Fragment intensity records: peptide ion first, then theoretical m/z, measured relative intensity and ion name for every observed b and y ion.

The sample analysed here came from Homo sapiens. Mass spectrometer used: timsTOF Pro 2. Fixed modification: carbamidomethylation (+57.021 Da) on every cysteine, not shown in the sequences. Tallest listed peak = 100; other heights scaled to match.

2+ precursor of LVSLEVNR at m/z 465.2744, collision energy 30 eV
289.162/40% y2,300.192/36% b3,388.230/48% y3,517.273/50% y4,630.357/29% y5,641.387/34% b6,717.389/100% y6,816.457/79% y7

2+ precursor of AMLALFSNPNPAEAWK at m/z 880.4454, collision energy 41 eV
387.206/100% b4,404.229/76% y3,533.272/66% y4,734.391/52% b7,912.457/78% y8,1026.500/15% y9,1113.532/10% y10,1260.601/33% y11

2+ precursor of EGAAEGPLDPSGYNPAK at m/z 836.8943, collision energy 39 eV
258.108/41% b3,315.203/73% y3,329.146/45% b4,429.246/56% y4,458.188/50% b5,515.210/34% b6,612.262/19% b7,649.330/20% y6,725.346/47% b8,833.415/100% y8
840.373/49% b9,948.442/34% y9,1061.526/41% y10,1081.480/22% b12,1158.579/59% y11,1215.600/38% y12,1244.543/41% b13,1344.643/47% y13,1526.676/41% b16

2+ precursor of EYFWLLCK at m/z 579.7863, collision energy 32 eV
307.143/56% y2,420.228/47% y3,533.312/100% y4,626.261/33% b4,719.391/39% y5,866.459/53% y6

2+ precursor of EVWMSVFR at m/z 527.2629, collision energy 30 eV
322.187/56% y2,415.198/60% b3,421.256/50% y3,508.288/50% y4,639.328/67% y5,732.339/100% b6,825.408/58% y6